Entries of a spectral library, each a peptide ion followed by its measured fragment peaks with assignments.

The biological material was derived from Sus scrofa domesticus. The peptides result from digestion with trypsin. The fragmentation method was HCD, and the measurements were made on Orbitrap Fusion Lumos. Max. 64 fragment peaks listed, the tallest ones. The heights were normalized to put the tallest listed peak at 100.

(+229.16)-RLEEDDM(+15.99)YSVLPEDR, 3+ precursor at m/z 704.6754
230.170 : 100 tag ion / 376.275 : 41 / 494.250 : 29 b6^2 / 775.384 : 19 /
175.119 : 18 y1 / 1252.650 : 18 / 774.382 : 17 / 575.339 : 13 /
393.233 : 12 / 436.737 : 12 b5^2 / 516.240 : 12 y4 / 1250.642 : 10 /
634.394 : 10 / 633.389 : 9 / 136.076 : 8 immonium Y / 329.238 : 8 /
538.323 : 8 / 505.318 : 8 / 987.491 : 8 b6 / 290.145 : 7 y2 /
815.424 : 7 y7 / 587.427 : 7 / 1249.643 : 7 / 659.355 : 7 /
176.159 : 7 / 120.081 : 6 / 499.214 : 6 y4-NH3 / 188.159 : 6 /
524.325 : 6 / 181.593 : 6 / 186.153 : 6 / 489.360 : 6 /
629.324 : 6 y5 / 447.313 : 6 / 110.071 : 6 / 230.176 : 6 /
173.149 : 6 / 961.461 : 6 y8-NH3 / 460.305 : 6 / 651.811 : 6 /
459.804 : 6 / 301.243 : 5 / 518.313 : 5 / 970.465 : 5 b6-NH3 /
1032.500 : 5 / 459.302 : 5 / 676.385 : 5 / 617.300 : 5 /
554.350 : 5 / 728.392 : 5 y6 / 365.239 : 5 / 603.303 : 4 /
933.468 : 4 / 504.334 : 4 / 458.257 : 4 / 749.422 : 4 /
227.102 : 4 / 280.220 : 4 / 978.488 : 4 y8 / 535.768 : 4 /
212.103 : 4 / 1235.628 : 4 / 523.823 : 4 / 158.092 : 4 y1-NH3
ID confidence: 0.99

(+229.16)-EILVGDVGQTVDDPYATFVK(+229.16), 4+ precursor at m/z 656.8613
856.496 : 100 b6 / 376.275 : 80 y1 / 585.380 : 74 b3 / 475.344 : 68 y2 /
472.297 : 35 b2 / 230.170 : 33 tag ion / 622.412 : 29 y3 / 120.081 : 26 immonium F /
723.459 : 25 y4 / 684.449 : 25 b4 / 233.128 : 18 internal PY-CO / 523.344 : 18 /
955.564 : 18 b7 / 359.212 : 18 b1 / 933.471 : 17 y15-H2O^2 / 444.302 : 15 a2 /
136.075 : 14 immonium Y / 413.710 : 13 / 794.496 : 12 y5 / 543.370 : 12 /
221.128 : 12 internal TF-CO / 810.470 : 12 / 1012.585 : 11 b8 / 709.422 : 10 /
741.470 : 9 b5 / 261.123 : 9 internal PY / 181.594 : 8 / 776.486 : 8 y5-H2O /
660.339 : 8 / 173.128 : 7 internal TV-CO / 332.160 : 7 internal PYA / 422.716 : 7 /
1046.554 : 7 / 159.091 : 7 / 862.434 : 7 / 1054.612 : 7 y7 /
844.424 : 7 / 269.124 : 7 internal GQT-H2O / 213.086 : 6 internal DP / 272.124 : 6 internal VGD /
415.197 : 6 / 557.385 : 6 a3 / 515.375 : 6 / 612.345 : 6 /
855.494 : 6 / 287.134 : 5 internal GQT / 343.254 : 5 / 458.234 : 5 /
758.394 : 5 / 186.087 : 5 internal GQ / 270.108 : 4 / 545.313 : 4 /
110.071 : 4 / 915.461 : 4 / 345.197 : 4 / 1036.601 : 4 y7-H2O /
201.123 : 4 internal TV / 957.557 : 4 y6 / 249.123 : 4 internal TF / 185.092 : 4 internal DP-CO /
379.170 : 4 / 584.377 : 4 / 712.454 : 4 / 1140.642 : 4 b9
ID confidence: 0.99